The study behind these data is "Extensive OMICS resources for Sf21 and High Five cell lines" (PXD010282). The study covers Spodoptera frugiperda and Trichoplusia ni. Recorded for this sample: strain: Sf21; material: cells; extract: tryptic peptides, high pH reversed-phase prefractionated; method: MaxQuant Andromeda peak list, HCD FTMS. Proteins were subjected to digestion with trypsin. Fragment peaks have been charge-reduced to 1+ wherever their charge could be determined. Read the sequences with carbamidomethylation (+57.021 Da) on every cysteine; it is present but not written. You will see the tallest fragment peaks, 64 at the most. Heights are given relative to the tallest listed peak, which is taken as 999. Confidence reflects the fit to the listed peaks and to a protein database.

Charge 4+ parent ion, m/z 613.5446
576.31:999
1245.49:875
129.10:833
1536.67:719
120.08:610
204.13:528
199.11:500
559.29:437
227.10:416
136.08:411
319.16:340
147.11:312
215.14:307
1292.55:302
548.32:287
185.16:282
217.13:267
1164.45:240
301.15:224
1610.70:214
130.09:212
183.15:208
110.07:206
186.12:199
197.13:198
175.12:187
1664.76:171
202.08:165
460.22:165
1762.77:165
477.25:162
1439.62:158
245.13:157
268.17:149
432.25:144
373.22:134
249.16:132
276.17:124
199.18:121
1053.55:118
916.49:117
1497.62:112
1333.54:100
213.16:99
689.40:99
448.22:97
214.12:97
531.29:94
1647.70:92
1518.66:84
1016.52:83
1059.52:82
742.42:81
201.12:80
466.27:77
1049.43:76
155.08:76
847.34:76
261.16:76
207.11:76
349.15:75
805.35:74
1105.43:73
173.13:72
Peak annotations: 147.11 -> y1 +K, 204.13 -> y2 +G, 319.16 -> y3 +D, 432.25 -> y4 +I, 805.35 -> y7 +DEE, 1049.43 -> y9 +ED, 1164.45 -> y10 +D, 1292.55 -> y11 +K, 1439.62 -> y12 +F, 1536.67 -> y13 +P, 1762.77 -> y15 +PE, 276.17 -> b2 +KF, 477.25 -> b4 +SN, 576.31 -> b5 +V, 689.40 -> b6 +I, 129.10 -> y1-H2O, 130.09 -> y1-NH3, 186.12 -> y2-H2O, 301.15 -> y3-H2O, 1518.66 -> y13-H2O, 1647.70 -> y14-H2O, 460.22 -> b4-NH3, 559.29 -> b5-NH3, 548.32 -> a5, 185.16 -> int VI-CO, 199.11 -> int PE-CO, 202.08 -> int SN, 213.16 -> int VI, 214.12 -> int NV, 217.13 -> int PF-CO, 227.10 -> int PE, 245.13 -> int PF, 349.15 -> int FSN, 373.22 -> int PFK, 448.22 -> int FSNV, 120.08 -> F immonium
Best candidate: KFSNVIPEPFKDEDDEEIDGK
Estimated probability: 0.99
Alternative assignments: -
Modifications: none | Calculated mass: 2450.1489 Da | Intensity explained: 68% | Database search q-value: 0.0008 | Neutral mass: 2450.149 Da | Order not fixed by the main ion series: K1-F2, S3-N4, P7-E8, E13-D14, D15-E17